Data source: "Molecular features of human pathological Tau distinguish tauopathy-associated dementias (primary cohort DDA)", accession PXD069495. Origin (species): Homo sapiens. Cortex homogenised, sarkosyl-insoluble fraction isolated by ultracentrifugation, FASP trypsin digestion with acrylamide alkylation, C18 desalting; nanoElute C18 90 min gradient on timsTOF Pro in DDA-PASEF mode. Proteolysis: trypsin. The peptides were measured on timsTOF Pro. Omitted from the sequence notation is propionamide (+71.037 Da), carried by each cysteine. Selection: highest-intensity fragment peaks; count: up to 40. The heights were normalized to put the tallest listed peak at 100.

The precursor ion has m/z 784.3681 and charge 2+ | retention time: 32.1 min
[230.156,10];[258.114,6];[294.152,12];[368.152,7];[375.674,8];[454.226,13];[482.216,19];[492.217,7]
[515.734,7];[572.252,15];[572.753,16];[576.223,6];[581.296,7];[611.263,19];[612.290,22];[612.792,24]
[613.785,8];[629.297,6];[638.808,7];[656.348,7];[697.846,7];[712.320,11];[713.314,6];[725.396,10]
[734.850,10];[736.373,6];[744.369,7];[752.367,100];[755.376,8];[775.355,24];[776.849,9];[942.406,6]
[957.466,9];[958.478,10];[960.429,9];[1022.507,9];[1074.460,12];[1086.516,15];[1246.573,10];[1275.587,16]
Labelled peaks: 294.15 y2 +M[Oxidation]K; 755.38 y6; 957.47 y8 +TT; 1086.52 y9 +E; 612.29 y10 2+ +H; 482.22 b4; 611.26 b5 +E; 712.32 b6 +T; 960.43 b8 +TF; 1074.46 b9 +N; 942.41 b8-H2O; 572.25 b10-H2O 2+; 454.23 a4; 752.37 precursor-CH4SO 2+; 775.36 precursor-H2O 2+; 572.75 b10-H2O 2+ isotope; 612.79 y10 2+ isotope
Peptide candidates:
- CGIHETTFNSIM[Oxidation]K (confident, 99%)
Modifications: oxidation on M12
Calculated monoisotopic mass: 1566.7170 Da
Precursor error: +2.9 ppm
Cleavages seen: 8 of 12
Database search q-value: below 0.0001
Measured neutral mass: 1566.722 Da
Residues the ladder does not order: C1-I3, S10-I11, M12-K13